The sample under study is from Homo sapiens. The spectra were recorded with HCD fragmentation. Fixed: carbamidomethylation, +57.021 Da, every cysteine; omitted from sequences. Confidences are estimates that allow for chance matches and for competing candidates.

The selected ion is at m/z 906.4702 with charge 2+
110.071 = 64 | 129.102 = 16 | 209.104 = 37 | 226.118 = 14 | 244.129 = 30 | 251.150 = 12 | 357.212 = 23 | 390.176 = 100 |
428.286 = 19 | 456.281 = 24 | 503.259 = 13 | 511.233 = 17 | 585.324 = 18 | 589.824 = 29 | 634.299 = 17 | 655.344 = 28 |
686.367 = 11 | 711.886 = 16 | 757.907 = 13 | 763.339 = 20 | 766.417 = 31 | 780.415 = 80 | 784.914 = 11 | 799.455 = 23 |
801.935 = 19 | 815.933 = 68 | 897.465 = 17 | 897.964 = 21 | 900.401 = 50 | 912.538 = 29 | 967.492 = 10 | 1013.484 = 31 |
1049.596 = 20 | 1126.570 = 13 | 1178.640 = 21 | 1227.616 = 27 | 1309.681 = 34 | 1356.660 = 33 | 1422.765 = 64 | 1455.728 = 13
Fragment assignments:
mz,ion
390.176,y3 +HAY
503.259,y4 +I
634.299,y5 +M
763.339,y6 +E
900.401,y7 +H
1013.484,y8 +L
1126.570,y9 +L
1227.616,y10 +T
1356.660,y11 +E
1455.728,y12 +V
784.914,y13^2 +L
244.129,b2 +KD
357.212,b3 +L
456.281,b4 +V
585.324,b5 +E
686.367,b6 +T
799.455,b7 +L
912.538,b8 +L
1049.596,b9 +H
1178.640,b10 +E
589.824,b10^2
1309.681,b11 +M
655.344,b11^2
1422.765,b12 +I
711.886,b12^2
780.415,b13^2 +H
815.933,b14^2 +A
226.118,b2-18
428.286,a4
897.465,precursor-18^2
897.964,precursor-17^2
209.104,internal HA
251.150,internal LH
511.233,internal LHEM
110.071,imm H
Top hit: KDLVETLLHEMIHAY
Assignment confidence: 99%
Modifications: none
Chemical formula: C82H130N20O24S
Theoretical neutral mass: 1810.9288 Da
Precursor error: -1.6 ppm